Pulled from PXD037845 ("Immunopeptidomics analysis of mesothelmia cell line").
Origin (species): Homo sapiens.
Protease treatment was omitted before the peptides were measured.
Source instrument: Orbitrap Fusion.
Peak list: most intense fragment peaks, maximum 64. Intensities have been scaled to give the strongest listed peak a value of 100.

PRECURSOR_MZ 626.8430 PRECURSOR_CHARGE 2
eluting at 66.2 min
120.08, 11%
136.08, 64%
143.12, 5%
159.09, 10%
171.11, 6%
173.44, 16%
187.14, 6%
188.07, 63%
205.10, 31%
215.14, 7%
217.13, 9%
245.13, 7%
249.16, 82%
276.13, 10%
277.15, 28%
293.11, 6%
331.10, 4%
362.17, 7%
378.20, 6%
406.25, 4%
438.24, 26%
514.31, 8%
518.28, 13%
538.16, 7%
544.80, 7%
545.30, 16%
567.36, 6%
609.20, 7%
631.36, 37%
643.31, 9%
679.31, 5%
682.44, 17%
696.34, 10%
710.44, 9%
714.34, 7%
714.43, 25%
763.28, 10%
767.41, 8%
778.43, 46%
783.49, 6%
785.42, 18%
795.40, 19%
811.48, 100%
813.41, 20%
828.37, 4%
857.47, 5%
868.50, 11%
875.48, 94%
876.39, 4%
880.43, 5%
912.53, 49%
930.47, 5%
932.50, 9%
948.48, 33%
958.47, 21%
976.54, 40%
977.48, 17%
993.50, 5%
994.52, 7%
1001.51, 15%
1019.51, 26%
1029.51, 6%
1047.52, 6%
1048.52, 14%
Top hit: YITPFIRPVM(ox)
Reliability: 99%
Next best: nothing close
Molecular formula: C60H93N13O14S
Precursor mass error: +2.3 ppm
Intensity explained: 52%
Cleavages seen: 6 of 9
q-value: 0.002
Source protein: Importin-7 (IPO7, O95373)
Location: 534-543
Species: Homo sapiens
Neutral mass: 1251.671 Da
Fragment assignments: 120.08 immonium F, 136.08 immonium Y, 249.16 a2, 277.15 b2, 362.17 y3, 378.20 b3, 406.25 y7-CH4SO++, 438.24 y7++, 514.31 int PFIR, 518.28 y4, 567.36 y5-CH4SO, 631.36 y5, 710.44 int PFIRPV, 714.43 y6-CH4SO, 778.43 y6, 811.48 y7-CH4SO, 875.48 y7, 912.53 y8-CH4SO
Likely interfering peptide: EEIDRAVYAW (2+, m/z 626.30): 205.10 y1, 276.13 y2, 643.31 b5, 714.34 b6, 813.41 b7, 880.43 y7, 1047.52 b9